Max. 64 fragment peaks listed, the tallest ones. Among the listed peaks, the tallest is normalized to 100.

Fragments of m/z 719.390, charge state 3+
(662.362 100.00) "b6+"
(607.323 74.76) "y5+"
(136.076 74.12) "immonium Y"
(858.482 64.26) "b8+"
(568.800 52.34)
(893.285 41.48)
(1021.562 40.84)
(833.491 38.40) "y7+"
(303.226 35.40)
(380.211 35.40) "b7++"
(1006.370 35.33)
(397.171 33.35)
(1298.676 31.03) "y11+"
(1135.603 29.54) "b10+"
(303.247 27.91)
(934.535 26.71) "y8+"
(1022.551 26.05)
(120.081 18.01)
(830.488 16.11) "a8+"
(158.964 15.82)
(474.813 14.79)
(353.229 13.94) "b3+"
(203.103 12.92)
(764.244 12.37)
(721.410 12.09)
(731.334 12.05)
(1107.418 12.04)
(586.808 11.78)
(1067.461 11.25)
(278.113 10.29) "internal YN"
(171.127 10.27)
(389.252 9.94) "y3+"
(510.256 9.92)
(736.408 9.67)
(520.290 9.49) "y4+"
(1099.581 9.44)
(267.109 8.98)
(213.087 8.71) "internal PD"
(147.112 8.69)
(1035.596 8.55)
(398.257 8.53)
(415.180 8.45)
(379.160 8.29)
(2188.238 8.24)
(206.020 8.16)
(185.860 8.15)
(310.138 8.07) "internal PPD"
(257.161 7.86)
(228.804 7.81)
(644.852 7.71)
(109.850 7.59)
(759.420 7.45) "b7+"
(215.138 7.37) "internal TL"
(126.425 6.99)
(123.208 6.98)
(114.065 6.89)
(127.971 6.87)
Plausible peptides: {"RPVPPDPVYNSTLLSMTIR": "99%"}
PTMs: none
Molecular formula: C96H158N26O28S
Monoisotopic mass: 2155.1460 Da
Explained intensity: 49%
Backbone bonds with an ion: 10 of 18
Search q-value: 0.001
Protein match: Small ribosomal subunit protein uS7 (rpsG, P74229)
Measured neutral mass: 2155.148 Da

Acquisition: Organism: Synechocystis sp. PCC 6803. The study examines how chlorophyll synthase (ChlG) associates with Ycf39 and the high-light-inducible proteins HliC and HliD during photosystem II biogenesis in Synechocystis. FLAG-tagged ChlG complexes were pulled down from thylakoid membranes and quantified by mass spectrometry against 15N-labelled artificial protein standards. The deposited runs are two replicate pulldowns from the HliC knock-out strain after a shift to high light. Thylakoid membranes solubilized with dodecyl-maltoside and glycol-diosgenin; anti-FLAG immunoaffinity purification of FLAG-ChlG; eluate spiked with 15N-labelled concatenated peptide standard; Lys-C/trypsin digestion; LC-MS/MS on Q Exactive HF. Sample details: strain: FLAG-ChlG/ΔchlG/ΔhliC; genotype: FLAG-tagged ChlG, chlG deletion, hliC knockout; material: thylakoid membranes; treatment: high light (300 µmol photons m-2 s-1); time: 2 h high light; medium: BG11; extract: anti-FLAG pulldown of FLAG-ChlG complexes. The enzyme used for digestion was trypsin. The instrument used was Q Exactive HF.